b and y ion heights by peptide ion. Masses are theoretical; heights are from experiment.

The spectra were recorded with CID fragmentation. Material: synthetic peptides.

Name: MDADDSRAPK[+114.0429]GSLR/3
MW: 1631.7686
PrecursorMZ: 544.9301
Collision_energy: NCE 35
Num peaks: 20
247.075 21 b2
318.112 7 b3
386.227 22 y6(2+)
396.153 1 b7(2+)
421.746 5 y7(2+)
431.672 1 b8(2+)
432.257 7 y4
433.139 7 b4
480.198 1 b9(2+)
499.796 4 y8(2+)
601.267 29 b10(2+)
658.339 51 y11(2+)
674.394 2 y5
693.858 100 y12(2+)
729.836 1 b13(2+)
751.371 85 y13(2+)
771.447 6 y6
791.299 1 b7
842.484 3 y7
862.336 4 b8

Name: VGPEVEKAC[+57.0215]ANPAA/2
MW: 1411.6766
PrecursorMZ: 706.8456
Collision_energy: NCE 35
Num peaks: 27
258.145 32 y3
370.203 3 b7(2+)
372.188 12 y4
383.193 9 b4
401.697 5 y8(2+)
443.225 5 y5
466.219 2 y9(2+)
482.261 16 b5
485.737 3 b9(2+)
515.753 5 y10(2+)
521.255 3 b10(2+)
578.277 10 b11(2+)
603.255 21 y6
611.304 23 b6
626.803 17 b12(2+)
628.801 65 y12(2+)
657.311 17 y13(2+)
662.322 100 b13(2+)
674.293 23 y7
739.398 8 b7
802.388 14 y8
810.436 19 b8
931.430 31 y9
970.466 17 b9
1030.499 10 y10
1041.503 30 b10
1155.546 84 b11

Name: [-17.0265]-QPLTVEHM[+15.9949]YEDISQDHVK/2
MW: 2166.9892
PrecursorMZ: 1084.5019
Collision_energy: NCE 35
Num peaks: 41
383.240 24 y3
423.224 11 b4
498.267 11 y4
522.292 8 b5
535.759 2 y9(2+)
614.271 2 b10(2+)
617.291 4 y10(2+)
626.326 8 y5
651.335 19 b6
671.785 2 b11(2+)
690.809 2 y11(2+)
713.358 44 y6
728.327 5 b12(2+)
759.338 22 y12(2+)
771.843 5 b13(2+)
788.394 46 b7
823.859 7 y13(2+)
826.442 89 y7
835.872 3 b14(2+)
873.394 8 y14(2+)
893.385 8 b15(2+)
923.917 26 y15(2+)
935.429 27 b8
941.469 38 y8
961.915 100 b16(2+)
980.459 35 y16(2+)
1011.449 93 b17(2+)
1028.986 5 y17(2+)
1070.511 20 y9
1098.492 11 b9
1227.535 22 b10
1233.575 33 y10
1342.562 60 b11
1380.610 28 y11
1455.646 38 b12
1517.669 17 y12
1542.678 6 b13
1646.712 16 y13
1670.737 8 b14
1745.780 2 y14
1785.764 28 b15

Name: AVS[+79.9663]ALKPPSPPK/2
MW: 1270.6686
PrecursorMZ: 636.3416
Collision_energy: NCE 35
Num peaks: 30
244.166 15 y2
311.682 22 y6(2+)
325.667 7 b6(2+)
338.111 4 b3
341.218 22 y3
374.194 13 b7(2+)
375.729 3 y7(2+)
409.148 19 b4
422.720 2 b8(2+)
428.250 6 y4
432.271 3 y8(2+)
466.236 3 b9(2+)
467.790 1 y9(2+)
514.762 12 b10(2+)
522.232 39 b5
525.303 3 y5
551.289 24 y10(2+)
563.289 4 b11(2+)
600.823 17 y11(2+)
622.356 100 y6
650.327 5 b6
747.380 2 b7
750.451 39 y7
844.433 1 b8
863.535 11 y8
931.465 9 b9
934.572 10 y9
1028.518 4 b10
1101.570 2 y10
1125.570 6 b11

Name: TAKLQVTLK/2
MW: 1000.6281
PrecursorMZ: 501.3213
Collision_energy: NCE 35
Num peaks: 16
147.113 2 y1
173.092 3 b2
260.197 4 y2
301.187 3 b3
361.245 8 y3
414.271 13 b4
415.279 100 y7(2+)
450.797 16 y8(2+)
460.313 8 y4
542.330 3 b5
588.372 24 y5
641.398 5 b6
701.456 51 y6
742.446 5 b7
829.551 16 y7
855.530 9 b8

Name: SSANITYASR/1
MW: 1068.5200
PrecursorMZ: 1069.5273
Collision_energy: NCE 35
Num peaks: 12
333.188 26 y3
360.151 44 b4
473.235 74 b5
496.251 89 y4
574.283 44 b6
597.299 79 y5
710.383 100 y6
737.346 70 b7
808.384 73 b8
824.426 67 y7
895.463 100 y8
982.495 26 y9

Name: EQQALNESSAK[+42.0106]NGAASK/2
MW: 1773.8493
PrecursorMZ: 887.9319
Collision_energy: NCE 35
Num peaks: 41
258.108 1 b2
305.182 20 y3
376.219 5 y4
386.167 6 b3
433.241 21 y5
438.233 1 y9(2+)
457.204 4 b4
481.749 3 y10(2+)
547.283 58 y6
570.288 15 b5
603.292 1 y12(2+)
614.794 3 b11(2+)
659.833 5 y13(2+)
671.815 2 b12(2+)
684.331 8 b6
695.352 4 y14(2+)
700.326 15 b13(2+)
717.389 42 y7
735.845 4 b14(2+)
759.381 34 y15(2+)
771.363 2 b15(2+)
788.426 37 y8
813.374 21 b7
814.879 7 b16(2+)
823.411 2 y16(2+)
875.458 45 y9
900.406 3 b8
962.490 74 y10
987.438 6 b9
1058.475 8 b10
1091.533 35 y11
1205.576 100 y12
1228.580 19 b11
1318.660 30 y13
1342.623 6 b12
1389.697 18 y14
1399.645 2 b13
1470.682 12 b14
1517.755 2 y15
1541.719 9 b15
1628.751 2 b16

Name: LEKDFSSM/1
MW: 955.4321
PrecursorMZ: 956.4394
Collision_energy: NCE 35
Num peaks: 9
371.229 7 b3
471.191 3 y4
486.256 41 b4
586.218 3 y5
633.324 86 b5
714.313 100 y6
720.356 83 b6
807.388 79 b7
843.355 8 y7

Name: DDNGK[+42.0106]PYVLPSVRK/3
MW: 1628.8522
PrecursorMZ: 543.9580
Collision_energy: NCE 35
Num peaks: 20
231.061 7 b2
293.687 8 y5(2+)
345.104 2 b3
350.229 8 y6(2+)
399.763 2 y7(2+)
402.126 4 b4
466.211 3 b8(2+)
481.295 1 y8(2+)
489.314 2 y4
522.753 4 b9(2+)
529.821 100 y9(2+)
572.231 8 b5
586.367 17 y5
614.796 16 b11(2+)
643.385 53 y11(2+)
699.451 4 y6
700.406 41 y12(2+)
742.381 3 b13(2+)
931.416 3 b8
1044.500 1 b9

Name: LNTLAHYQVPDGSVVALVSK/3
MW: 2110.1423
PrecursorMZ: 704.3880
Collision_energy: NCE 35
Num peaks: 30
446.297 2 y4
471.246 2 b8(2+)
517.334 4 y5
520.780 17 b9(2+)
536.306 100 y11(2+)
569.306 2 b10(2+)
585.840 8 y12(2+)
616.403 12 y6
626.820 2 b11(2+)
649.869 1 y13(2+)
655.330 3 b12(2+)
715.471 4 y7
731.401 1 y14(2+)
748.381 5 b14(2+)
797.915 3 b15(2+)
799.930 2 y15(2+)
802.503 2 y8
813.425 2 b7
833.433 3 b16(2+)
835.449 4 y16(2+)
859.525 4 y9
889.975 3 b17(2+)
891.991 4 y17(2+)
939.510 3 b18(2+)
941.484 7 b8
942.515 16 y18(2+)
974.552 4 y10
999.536 3 y19(2+)
1040.552 41 b9
1071.604 37 y11

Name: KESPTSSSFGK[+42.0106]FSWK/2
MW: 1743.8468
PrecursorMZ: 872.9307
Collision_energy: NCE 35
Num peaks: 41
258.145 5 b2
333.192 17 y2
345.177 19 b3
359.174 1 b7(2+)
402.690 4 b8(2+)
420.224 32 y3
442.230 4 b4
471.248 2 y7(2+)
504.735 1 b10(2+)
514.764 3 y8(2+)
543.277 9 b5
558.280 1 y9(2+)
567.293 54 y4
589.788 3 b11(2+)
601.796 2 y10(2+)
630.309 14 b6
652.320 3 y11(2+)
663.322 5 b12(2+)
700.846 28 y12(2+)
706.838 6 b13(2+)
717.341 20 b7
737.398 17 y5
744.362 43 y13(2+)
794.420 56 y6
799.878 17 b14(2+)
804.373 11 b8
808.883 9 y14(2+)
941.488 39 y7
951.442 22 b9
1008.463 7 b10
1028.520 51 y8
1115.552 52 y9
1178.569 39 b11
1202.584 41 y10
1303.632 15 y11
1325.637 37 b12
1400.684 100 y12
1412.669 28 b13
1487.717 61 y13
1598.749 25 b14
1616.759 27 y14

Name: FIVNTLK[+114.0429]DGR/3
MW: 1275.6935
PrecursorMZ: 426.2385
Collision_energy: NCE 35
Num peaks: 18
232.140 6 y2
261.160 21 b2
295.156 13 y4(2+)
347.167 16 y3
351.698 4 y5(2+)
360.228 2 b3
402.222 5 y6(2+)
459.244 9 y7(2+)
465.774 2 b7(2+)
474.271 2 b4
508.778 100 y8(2+)
523.287 1 b8(2+)
565.320 11 y9(2+)
575.319 8 b5
589.305 18 y4
688.403 3 b6
702.389 2 y5
803.437 3 y6

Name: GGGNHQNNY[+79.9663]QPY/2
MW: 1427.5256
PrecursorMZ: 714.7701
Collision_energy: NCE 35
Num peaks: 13
279.134 41 y2
390.163 1 b8(2+)
407.193 2 y3
511.677 1 b9(2+)
551.232 1 b6
575.707 4 b10(2+)
624.233 9 b11(2+)
650.222 2 y4
657.749 1 y10(2+)
665.275 2 b7
779.318 1 b8
1022.348 10 b9
1150.406 100 b10